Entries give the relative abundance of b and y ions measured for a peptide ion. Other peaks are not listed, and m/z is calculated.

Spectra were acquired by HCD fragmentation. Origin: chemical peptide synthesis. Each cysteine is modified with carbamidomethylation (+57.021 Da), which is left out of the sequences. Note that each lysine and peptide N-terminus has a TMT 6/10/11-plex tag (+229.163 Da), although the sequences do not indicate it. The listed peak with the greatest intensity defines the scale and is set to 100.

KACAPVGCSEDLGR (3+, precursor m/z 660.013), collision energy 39
175.119; 26% y1
232.140; 7% y2
294.218; 11% b1(2+)
329.736; 10% b2(2+)
345.224; 100% y3
409.752; 74% b3(2+)
445.270; 69% b4(2+)
460.251; 14% y4
493.797; 21% b5(2+)
543.331; 32% b6(2+)
545.253; 6% y10(2+)
571.841; 17% b7(2+)
587.428; 7% b1
589.294; 4% y5
651.857; 12% b8(2+)
658.465; 4% b2
676.326; 13% y6
695.373; 8% b9(2+)
759.894; 7% b10(2+)
817.408; 45% b11(2+)
836.357; 6% y7
873.950; 2% b12(2+)
889.533; 12% b4
893.378; 42% y8
902.460; 3% b13(2+)
986.586; 1% b5
992.447; 12% y9
1085.654; 3% b6
1089.499; 26% y10
1142.676; 2% b7
1160.536; 5% y11
1320.567; 2% y12
1391.604; 5% y13

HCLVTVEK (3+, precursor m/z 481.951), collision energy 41
184.118; 9% b1(2+)
264.134; 57% b2(2+)
320.676; 15% b3(2+)
367.229; 80% b1
370.210; 1% b4(2+)
376.276; 53% y1
505.318; 79% y2
527.260; 100% b2
604.387; 27% y3
640.344; 36% b3
705.434; 39% y4
739.412; 8% b4
804.503; 6% y5
840.460; 1% b5

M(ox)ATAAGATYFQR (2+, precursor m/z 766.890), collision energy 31
175.119; 40% y1
377.206; 20% b1
448.243; 13% b2
549.290; 7% b3
613.309; 13% y4
620.328; 13% b4
691.365; 13% b5
714.357; 7% y5
748.386; 13% b6
785.394; 7% y6
819.423; 13% b7
842.416; 33% y7
913.453; 53% y8
920.471; 20% b8
984.490; 87% y9
1083.534; 13% b9
1085.537; 67% y10
1156.575; 100% y11
1230.603; 7% b10
1358.661; 7% b11